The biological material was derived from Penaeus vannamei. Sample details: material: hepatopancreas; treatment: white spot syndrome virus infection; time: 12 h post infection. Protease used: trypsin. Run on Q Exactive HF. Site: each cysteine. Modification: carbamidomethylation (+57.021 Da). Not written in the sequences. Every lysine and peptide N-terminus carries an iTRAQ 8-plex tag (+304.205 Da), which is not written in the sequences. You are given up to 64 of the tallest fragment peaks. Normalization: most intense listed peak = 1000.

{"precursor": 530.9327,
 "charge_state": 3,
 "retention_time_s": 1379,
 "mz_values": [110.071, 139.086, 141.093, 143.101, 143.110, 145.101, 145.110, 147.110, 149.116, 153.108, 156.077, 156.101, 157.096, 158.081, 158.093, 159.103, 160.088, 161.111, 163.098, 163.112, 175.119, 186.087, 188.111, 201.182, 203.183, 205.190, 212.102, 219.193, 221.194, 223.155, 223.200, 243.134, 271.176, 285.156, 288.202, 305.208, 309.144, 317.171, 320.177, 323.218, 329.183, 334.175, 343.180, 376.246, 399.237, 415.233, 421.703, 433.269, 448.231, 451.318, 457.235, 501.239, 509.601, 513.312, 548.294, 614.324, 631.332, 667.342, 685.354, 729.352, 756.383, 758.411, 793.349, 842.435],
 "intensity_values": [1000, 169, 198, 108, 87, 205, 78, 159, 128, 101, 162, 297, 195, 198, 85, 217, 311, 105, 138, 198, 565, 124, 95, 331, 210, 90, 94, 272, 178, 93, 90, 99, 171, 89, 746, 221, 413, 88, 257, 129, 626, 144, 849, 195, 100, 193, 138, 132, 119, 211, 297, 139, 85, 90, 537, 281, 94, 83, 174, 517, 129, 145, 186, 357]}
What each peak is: 175.119 y1, 793.349 y6, 376.246 b1, 433.269 b2, 548.294 b3, 685.354 b4, 343.180 b4(2+), 457.235 b6(2+), 158.093 y1-17, 501.239 y4-64, 614.324 y5-64, 729.352 y6-64, 842.435 y7-64, 667.342 b4-18, 334.175 b4-18(2+), 448.231 b6-18(2+), 509.601 precursor-64(3+), 110.071 imm H
Assignment: AGN[Deamidated]HIDIM[Oxidation]NER [99%]
Modified residues: deamidation on N3 and oxidation on M8 | Chemical formula: C58[13C]7H107N20[15N]O23S | Precursor mass error: -0.7 ppm | Explained intensity: 40% | Cleavages seen: 7 of 10 | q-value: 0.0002 | Measured neutral mass: 1589.776 Da | Order not shown by the fragments: I7-E10